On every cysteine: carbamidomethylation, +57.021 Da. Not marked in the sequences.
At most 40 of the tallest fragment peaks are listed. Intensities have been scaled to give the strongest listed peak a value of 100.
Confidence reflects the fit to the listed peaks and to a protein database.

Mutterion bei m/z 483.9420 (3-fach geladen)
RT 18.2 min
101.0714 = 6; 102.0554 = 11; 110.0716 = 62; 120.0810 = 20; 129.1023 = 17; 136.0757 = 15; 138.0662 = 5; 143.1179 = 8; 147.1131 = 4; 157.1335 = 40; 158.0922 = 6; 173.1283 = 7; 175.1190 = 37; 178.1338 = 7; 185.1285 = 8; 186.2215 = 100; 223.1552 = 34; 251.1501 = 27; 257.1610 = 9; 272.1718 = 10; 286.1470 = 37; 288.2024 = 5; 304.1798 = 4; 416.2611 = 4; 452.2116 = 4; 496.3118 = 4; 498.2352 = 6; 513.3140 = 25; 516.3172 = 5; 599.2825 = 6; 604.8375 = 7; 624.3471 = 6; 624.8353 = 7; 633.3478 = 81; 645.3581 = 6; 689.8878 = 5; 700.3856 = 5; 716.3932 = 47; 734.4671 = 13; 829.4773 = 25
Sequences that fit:
1. ALGGCTRPHVILR (confidence 99%)
Mods: only the fixed ones; Chemical formula: C62H108N22O16S; Error: +0.5 ppm; Explained intensity: 38%; Backbone bonds with an ion: 7 of 12; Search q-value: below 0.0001; Measured neutral mass: 1448.804 Da
Fragment assignments: 110.0716 = imm. H, 157.1335 = a2, 158.0922 = y1-NH3, 175.1190 = y1, 185.1285 = b2, 288.2024 = y2, 496.3118 = y8++, 604.8375 = y10++, 624.3471 = y11-H2O++, 624.8353 = y11-NH3++, 633.3478 = y11++, 689.8878 = y12++, 734.4671 = y6

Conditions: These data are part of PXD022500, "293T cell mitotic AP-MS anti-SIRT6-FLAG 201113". The analysed material came from Homo sapiens. Sample conditions: strain: HEK293T; material: cells; treatment: paclitaxel (mitotic arrest); time: mitosis; medium: DMEM with 10% fetal bovine serum; extract: anti-FLAG immunoprecipitation, in-gel digest. Digest: trypsin. MS instrument: Q Exactive HF | fragmentation: HCD.